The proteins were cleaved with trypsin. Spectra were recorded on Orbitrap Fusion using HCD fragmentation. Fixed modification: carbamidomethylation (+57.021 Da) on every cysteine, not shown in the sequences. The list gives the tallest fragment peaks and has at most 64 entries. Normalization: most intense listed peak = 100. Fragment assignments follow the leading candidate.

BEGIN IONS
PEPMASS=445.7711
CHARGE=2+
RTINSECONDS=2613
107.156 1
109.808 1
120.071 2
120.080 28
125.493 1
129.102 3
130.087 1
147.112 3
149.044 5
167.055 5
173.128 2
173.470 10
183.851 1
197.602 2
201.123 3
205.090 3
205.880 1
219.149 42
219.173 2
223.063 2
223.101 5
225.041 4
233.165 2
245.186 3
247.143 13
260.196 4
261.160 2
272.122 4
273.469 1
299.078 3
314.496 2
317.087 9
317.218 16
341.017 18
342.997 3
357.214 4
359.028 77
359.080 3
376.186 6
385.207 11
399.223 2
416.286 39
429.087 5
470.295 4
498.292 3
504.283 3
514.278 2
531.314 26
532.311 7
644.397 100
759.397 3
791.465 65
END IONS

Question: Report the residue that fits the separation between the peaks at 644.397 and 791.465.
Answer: Gap of 147.068 observed, consistent with residue mass 147.068 for phenylalanine (F).

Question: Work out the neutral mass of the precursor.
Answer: That works out to 889.528 Da: (m/z − 1.00728) × 2.

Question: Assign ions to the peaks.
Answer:
m/z 147.112: y1 +K
m/z 260.196: y2 +L
m/z 317.218: y3 +G
m/z 416.286: y4 +V
m/z 531.314: y5 +D
m/z 644.397: y6 +L
m/z 791.465: y7 +F
m/z 247.143: b2 +VF
m/z 129.102: y1-18
m/z 130.087: y1-17
m/z 219.149: a2
m/z 233.165: FL-28 internal
m/z 261.160: FL internal
m/z 272.122: DVG internal
m/z 376.186: FLD internal
m/z 385.207: LDVG internal
m/z 120.080: imm. F

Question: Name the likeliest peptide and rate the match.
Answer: VFLDVGLK - confident, 99%

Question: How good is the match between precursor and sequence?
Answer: Against the calculated m/z of 445.7709, the error is +0.4 ppm.

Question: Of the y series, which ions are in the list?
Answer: y1, y2, y3, y4, y5, y6 and y7.

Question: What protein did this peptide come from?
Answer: Large ribosomal subunit protein uL18 C-terminal eukaryotes domain-containing protein (rpl5a, B6JYA7), residues 124 to 131; it is shared, with other genes numbering 1.

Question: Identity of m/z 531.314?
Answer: m/z 531.314 represents y5, namely the last 5 residues (DVGLK), charge 1+.